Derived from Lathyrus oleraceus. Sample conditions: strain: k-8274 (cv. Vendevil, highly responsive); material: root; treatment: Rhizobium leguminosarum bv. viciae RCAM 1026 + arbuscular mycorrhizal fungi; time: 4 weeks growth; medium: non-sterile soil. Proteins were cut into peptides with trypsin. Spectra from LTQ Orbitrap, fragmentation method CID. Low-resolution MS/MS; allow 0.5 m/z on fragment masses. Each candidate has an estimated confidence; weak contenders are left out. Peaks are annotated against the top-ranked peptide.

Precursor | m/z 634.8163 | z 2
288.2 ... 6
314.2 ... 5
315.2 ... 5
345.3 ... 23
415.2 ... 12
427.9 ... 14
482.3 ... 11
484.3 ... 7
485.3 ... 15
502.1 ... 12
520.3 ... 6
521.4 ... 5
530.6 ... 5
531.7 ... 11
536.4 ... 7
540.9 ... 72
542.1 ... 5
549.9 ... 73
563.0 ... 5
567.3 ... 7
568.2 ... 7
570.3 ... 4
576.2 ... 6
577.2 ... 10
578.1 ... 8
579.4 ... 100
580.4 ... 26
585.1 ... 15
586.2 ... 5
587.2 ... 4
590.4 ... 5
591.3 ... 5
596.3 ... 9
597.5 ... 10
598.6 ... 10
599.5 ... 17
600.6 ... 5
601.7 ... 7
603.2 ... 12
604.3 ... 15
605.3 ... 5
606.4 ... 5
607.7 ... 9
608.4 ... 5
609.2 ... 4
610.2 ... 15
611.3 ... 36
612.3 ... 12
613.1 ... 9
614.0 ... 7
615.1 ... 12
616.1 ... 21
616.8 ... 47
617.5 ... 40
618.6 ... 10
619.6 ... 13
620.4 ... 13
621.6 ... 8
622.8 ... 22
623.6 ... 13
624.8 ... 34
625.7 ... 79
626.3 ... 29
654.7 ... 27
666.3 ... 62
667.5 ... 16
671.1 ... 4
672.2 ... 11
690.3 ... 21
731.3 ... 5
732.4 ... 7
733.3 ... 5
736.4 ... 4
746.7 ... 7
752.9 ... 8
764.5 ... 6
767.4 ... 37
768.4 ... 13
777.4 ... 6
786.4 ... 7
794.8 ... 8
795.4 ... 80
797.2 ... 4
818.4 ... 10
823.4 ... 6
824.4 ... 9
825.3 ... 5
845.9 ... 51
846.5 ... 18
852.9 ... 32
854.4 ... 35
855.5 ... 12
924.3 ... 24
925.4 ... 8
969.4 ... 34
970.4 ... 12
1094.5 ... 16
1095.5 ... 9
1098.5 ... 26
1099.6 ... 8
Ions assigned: y2 288.2, y3 345.3, b4 415.2, y4 482.3, b5-H2O 484.3, y9^2 485.3, b5 502.1, y10^2 549.9, y5 579.4, y5 iso1 580.4, b6 603.2, precursor-H2O^2 625.7, y6 666.3, y6 iso1 667.5, b7-H2O 672.2, b7 690.3, y7 767.4, y7 iso1 768.4, y8 854.4, y8 iso1 855.5, b9 924.3, b9 iso1 925.4, y9 969.4, y9 iso1 970.4, b11 1094.5, b11 iso1 1095.5, y10 1098.5, y10 iso1 1099.6
Rank 1: AVEDSTSPHGLR (prob. 99%)
Elemental formula: C52H85N17O20
Bonds covered: 10 of 11
Precursor neutral mass: 1267.618 Da
Specificity: one end was not made by the enzyme
Stretches of unproven order: A1-V2